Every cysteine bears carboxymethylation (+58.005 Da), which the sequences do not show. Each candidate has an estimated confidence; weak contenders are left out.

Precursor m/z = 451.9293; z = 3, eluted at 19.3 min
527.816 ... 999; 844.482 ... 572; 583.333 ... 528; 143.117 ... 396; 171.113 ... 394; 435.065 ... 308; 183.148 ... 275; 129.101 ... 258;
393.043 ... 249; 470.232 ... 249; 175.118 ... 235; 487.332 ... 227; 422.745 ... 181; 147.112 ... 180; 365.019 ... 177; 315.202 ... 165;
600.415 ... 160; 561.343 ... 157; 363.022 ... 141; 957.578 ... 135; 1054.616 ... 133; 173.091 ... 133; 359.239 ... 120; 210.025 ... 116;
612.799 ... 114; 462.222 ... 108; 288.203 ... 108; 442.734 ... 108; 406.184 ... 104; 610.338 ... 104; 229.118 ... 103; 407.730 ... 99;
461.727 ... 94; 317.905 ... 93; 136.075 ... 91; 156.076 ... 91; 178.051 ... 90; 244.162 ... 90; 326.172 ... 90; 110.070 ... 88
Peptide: VAEPIDELKLAR
Confidence: very strong
Alternatives: nothing close
Modifications: none
Formula: C60H104N16O19
Monoisotopic mass: 1352.7664 Da
Error: -0.2 ppm
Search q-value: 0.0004
Protein: Spermatogenesis-associated protein 17 (SPATA17, Q96L03)
Precursor neutral mass: 1352.766 Da
Explained peaks: 527.816 [y9²⁺], 844.482 [y7], 583.333 [y10-H2O²⁺], 143.117 [a2], 171.113 [b2], 175.118 [y1], 487.332 [y4], 422.745 [y7²⁺], 600.415 [y5], 957.578 [y8], 1054.616 [y9], 359.239 [y3], 229.118 [internal-ID], 326.172 [internal-PID]

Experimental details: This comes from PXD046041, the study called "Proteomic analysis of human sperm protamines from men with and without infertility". Origin (species): Homo sapiens. Recorded for this sample: material: sperm; extract: acid-extracted protamines, gel bands of protamine 1 and 2. The digestion used trypsin. MS/MS acquired on Orbitrap Fusion Lumos.